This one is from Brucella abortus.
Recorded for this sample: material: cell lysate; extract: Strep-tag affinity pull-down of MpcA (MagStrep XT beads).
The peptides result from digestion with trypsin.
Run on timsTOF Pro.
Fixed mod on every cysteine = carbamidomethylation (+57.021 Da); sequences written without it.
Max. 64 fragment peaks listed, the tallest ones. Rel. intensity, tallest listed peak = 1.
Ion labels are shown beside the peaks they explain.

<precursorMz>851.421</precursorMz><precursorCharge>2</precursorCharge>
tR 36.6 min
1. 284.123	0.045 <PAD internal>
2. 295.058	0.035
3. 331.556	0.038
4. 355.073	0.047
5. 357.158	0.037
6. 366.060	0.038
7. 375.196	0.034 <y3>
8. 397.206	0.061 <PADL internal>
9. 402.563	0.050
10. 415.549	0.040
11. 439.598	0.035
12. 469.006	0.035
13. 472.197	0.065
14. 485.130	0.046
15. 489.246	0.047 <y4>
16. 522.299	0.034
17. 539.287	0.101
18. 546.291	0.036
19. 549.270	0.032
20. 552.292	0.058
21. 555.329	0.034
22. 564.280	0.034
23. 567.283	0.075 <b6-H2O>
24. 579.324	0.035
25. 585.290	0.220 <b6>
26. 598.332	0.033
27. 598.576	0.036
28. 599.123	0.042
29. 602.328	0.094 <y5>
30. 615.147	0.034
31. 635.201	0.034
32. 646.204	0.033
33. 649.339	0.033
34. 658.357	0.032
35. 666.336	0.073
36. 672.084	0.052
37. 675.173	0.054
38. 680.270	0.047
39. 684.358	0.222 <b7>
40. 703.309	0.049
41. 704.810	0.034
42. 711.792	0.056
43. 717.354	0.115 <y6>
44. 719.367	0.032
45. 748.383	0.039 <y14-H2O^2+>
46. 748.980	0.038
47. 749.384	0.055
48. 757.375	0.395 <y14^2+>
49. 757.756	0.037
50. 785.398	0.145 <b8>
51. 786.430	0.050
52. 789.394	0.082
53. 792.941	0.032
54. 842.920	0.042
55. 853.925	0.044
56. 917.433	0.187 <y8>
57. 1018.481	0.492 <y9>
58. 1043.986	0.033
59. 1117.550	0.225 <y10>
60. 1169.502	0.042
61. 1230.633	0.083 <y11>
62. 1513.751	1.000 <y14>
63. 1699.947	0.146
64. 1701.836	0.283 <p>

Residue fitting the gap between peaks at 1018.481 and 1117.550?
The gap is 99.069, which matches valine (V), residue mass 99.068.

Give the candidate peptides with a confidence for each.
#1 TSPADLVTEADINAER, 0.99

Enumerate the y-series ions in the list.
y3, y4, y5, y6, y8, y9, y10, y11 and y14.